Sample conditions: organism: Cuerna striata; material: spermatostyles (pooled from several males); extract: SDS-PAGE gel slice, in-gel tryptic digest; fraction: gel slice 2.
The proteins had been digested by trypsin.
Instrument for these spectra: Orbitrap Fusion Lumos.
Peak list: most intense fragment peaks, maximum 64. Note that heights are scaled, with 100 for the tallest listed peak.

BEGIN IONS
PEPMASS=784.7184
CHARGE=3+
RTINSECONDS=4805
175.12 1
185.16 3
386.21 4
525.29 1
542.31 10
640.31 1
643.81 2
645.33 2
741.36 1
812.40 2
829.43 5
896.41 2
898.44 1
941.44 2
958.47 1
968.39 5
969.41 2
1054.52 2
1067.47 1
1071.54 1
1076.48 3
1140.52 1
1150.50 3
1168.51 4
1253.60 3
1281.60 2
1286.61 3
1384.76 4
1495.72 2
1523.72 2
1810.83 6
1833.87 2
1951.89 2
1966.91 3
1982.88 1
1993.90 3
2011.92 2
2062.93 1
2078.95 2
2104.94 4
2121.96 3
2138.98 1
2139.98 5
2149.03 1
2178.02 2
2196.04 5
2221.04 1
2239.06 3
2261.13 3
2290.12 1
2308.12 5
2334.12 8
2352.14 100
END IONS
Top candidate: LVQC[Carbamidomethyl]GLC[Carbamidomethyl]DVTILEATDRPGGR and a sodium ion in place of a proton (+21.982 Da), position not fixed by the fragments, high, 90%
Observed mass: 2351.133 Da
Peak identities: 175.12 is y1, 386.21 is y4, 542.31 is y5, 829.43 is y8, 958.47 is y9, 1384.76 is y13, 2011.92 is y18, 2139.98 is y19, 2239.06 is y20, 968.39 is b8, 1067.47 is b9, 1168.51 is b10, 1281.60 is b11, 1523.72 is b13, 1810.83 is b16, 2178.02 is b20, 525.29 is y5-NH3, 640.31 is y6-NH3, 741.36 is y7-NH3, 812.40 is y8-NH3, 941.44 is y9-NH3, 1054.52 is y10-NH3, 2121.96 is y19-H2O, 2221.04 is y20-H2O, 1150.50 is b10-H2O, 185.16 is a2, 1140.52 is a10, 1253.60 is a11, 1495.72 is a13, 2352.14 is precursor